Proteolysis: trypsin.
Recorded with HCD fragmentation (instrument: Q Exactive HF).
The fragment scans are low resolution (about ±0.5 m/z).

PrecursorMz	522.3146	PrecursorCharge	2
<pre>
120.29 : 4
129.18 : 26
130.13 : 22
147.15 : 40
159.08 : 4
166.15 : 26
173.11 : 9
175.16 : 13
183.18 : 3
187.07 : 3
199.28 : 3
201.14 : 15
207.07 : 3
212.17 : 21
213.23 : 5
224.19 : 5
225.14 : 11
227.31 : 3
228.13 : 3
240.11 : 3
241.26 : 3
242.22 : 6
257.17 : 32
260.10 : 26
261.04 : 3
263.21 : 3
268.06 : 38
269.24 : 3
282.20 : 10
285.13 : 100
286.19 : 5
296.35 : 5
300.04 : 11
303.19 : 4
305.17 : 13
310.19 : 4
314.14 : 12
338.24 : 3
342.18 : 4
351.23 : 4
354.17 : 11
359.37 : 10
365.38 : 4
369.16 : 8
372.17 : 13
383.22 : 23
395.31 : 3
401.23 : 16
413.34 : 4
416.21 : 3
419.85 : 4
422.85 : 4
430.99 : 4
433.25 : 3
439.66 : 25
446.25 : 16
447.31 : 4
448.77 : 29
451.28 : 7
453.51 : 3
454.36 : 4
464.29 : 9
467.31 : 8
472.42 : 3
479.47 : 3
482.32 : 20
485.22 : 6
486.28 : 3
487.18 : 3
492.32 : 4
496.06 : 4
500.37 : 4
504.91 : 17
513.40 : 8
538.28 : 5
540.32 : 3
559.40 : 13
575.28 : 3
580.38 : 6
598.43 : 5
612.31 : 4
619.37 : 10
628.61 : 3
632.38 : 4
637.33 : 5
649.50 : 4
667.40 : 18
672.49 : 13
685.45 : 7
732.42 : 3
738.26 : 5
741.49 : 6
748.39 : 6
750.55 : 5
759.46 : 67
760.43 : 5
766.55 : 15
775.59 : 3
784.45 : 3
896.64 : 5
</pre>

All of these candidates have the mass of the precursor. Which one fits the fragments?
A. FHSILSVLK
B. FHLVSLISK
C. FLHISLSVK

Best fit: A
Matched b and y ion counts: 16 for A, 5 for B and 7 for C.

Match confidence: 0.99
Peak assignments:
129.18,y1-H2O
147.15,y1
242.22,y2-H2O
257.17,a2
260.10,y2
285.13,b2
354.17,b3-H2O
359.37,y3
372.17,b3
446.25,y4
447.31,y4 iso1
448.77,y8²⁺
467.31,b4-H2O
485.22,b4
559.40,y5
580.38,b5-H2O
598.43,b5
667.40,b6-H2O
672.49,y6
685.45,b6
741.49,y7-H2O
759.46,y7
760.43,y7 iso1
784.45,b7
896.64,y8